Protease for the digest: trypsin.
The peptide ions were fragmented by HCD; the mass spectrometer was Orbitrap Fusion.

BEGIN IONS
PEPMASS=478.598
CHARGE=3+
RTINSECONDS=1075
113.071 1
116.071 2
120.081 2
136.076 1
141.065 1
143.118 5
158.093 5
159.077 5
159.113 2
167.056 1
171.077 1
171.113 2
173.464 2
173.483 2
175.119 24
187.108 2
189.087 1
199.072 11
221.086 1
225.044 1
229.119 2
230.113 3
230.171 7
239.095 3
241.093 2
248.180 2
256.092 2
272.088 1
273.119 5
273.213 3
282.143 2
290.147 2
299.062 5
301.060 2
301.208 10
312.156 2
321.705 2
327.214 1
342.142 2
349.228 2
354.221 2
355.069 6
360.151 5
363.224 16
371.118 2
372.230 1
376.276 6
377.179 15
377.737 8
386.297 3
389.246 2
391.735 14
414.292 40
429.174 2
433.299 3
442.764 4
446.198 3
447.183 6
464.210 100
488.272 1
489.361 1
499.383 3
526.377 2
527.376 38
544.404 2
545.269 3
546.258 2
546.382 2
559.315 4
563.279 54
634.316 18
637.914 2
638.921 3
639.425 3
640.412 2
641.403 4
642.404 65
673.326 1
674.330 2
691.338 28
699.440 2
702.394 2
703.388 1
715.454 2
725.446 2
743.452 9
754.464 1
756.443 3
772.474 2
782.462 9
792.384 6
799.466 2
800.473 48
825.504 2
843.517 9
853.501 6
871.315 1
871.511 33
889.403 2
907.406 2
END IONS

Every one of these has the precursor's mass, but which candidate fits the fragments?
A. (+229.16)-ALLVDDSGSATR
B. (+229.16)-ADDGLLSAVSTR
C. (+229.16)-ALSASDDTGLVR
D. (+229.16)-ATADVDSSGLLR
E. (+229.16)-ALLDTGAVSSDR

It is E, (+229.16)-ALLDTGAVSSDR. Matches among the b and y ions: 5 for A, 2 for B, 3 for C, 2 for D and 17 for E.

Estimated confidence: very high
Assigned peaks:
| m/z | ion |
|---|---|
| 141.065 | int. TG-H2O |
| 143.118 | int. AV-CO |
| 158.093 | y1-NH3 |
| 159.077 | int. TG |
| 159.113 | int. VS-CO |
| 171.113 | int. AV |
| 175.119 | y1 |
| 187.108 | int. VS |
| 229.119 | int. LD |
| 230.113 | int. TGA |
| 230.171 | tag ion |
| 273.119 | y2-NH3 |
| 273.213 | a1 |
| 282.143 | y5 2+ |
| 290.147 | y2 |
| 301.208 | b1 |
| 360.151 | y3-NH3 |
| 377.179 | y3 |
| 386.297 | a2 |
| 414.292 | b2 |
| 446.198 | y4-H2O |
| 447.183 | y4-NH3 |
| 464.210 | y4 |
| 499.383 | a3 |
| 527.376 | b3 |
| 545.269 | y5-H2O |
| 563.279 | y5 |
| 634.316 | y6 |
| 642.404 | b4 |
| 673.326 | y7-H2O |
| 691.338 | y7 |
| 715.454 | a5 |
| 725.446 | b5-H2O |
| 743.452 | b5 |
| 772.474 | a6 |
| 782.462 | b6-H2O |
| 792.384 | y8 |
| 800.473 | b6 |
| 843.517 | a7 |
| 853.501 | b7-H2O |
| 871.511 | b7 |
| 889.403 | y9-H2O |
| 907.406 | y9 |